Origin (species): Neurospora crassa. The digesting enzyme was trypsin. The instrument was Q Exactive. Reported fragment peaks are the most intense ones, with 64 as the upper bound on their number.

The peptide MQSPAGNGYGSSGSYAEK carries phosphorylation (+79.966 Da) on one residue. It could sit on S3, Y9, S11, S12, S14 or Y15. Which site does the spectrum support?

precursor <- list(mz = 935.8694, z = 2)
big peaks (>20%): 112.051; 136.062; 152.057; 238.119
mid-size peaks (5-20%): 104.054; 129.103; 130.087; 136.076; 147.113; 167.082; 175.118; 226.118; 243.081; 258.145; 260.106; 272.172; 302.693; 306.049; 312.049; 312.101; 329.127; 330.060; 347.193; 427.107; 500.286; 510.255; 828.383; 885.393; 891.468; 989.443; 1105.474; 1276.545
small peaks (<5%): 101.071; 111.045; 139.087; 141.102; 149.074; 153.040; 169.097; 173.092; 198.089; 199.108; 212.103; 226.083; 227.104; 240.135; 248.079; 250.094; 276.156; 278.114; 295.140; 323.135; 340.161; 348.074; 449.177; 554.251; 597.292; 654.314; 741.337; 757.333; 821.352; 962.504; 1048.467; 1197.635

What is seen for b3 at 427.107, y11 at 1105.474 and y13 at 1276.545 fits S3 and does not fit Y9. S3 accounts for y9 at 885.393, y11 at 1105.474 and y13 at 1276.545, which S11 cannot do. There is a fit between y9 at 885.393, y11 at 1105.474 and y13 at 1276.545 and S3, and none between y9 at 885.393, y11 at 1105.474 and y13 at 1276.545 and S12. The modification is on S3: MQS[+79.9663]PAGNGYGSSGSYAEK.

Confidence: very high
Peak annotations: 101.071 (immonium Q), 104.054 (immonium M), 129.103 (y1-H2O), 130.087 (y1-NH3), 136.076 (immonium Y), 147.113 (y1), 226.118 (int(PAG)), 243.081 (b2-NH3), 258.145 (y2-H2O), 260.106 (b2), 276.156 (y2), 278.114 (int(GYG)), 329.127 (b3-H3PO4), 340.161 (int(PAGN)), 347.193 (y3), 427.107 (b3), 510.255 (y4), 597.292 (y5), 654.314 (y6), 741.337 (y7), 757.333 (y16-H3PO4²⁺), 821.352 (y17-H3PO4²⁺), 828.383 (y8), 885.393 (y9), 1048.467 (y10), 1105.474 (y11), 1276.545 (y13)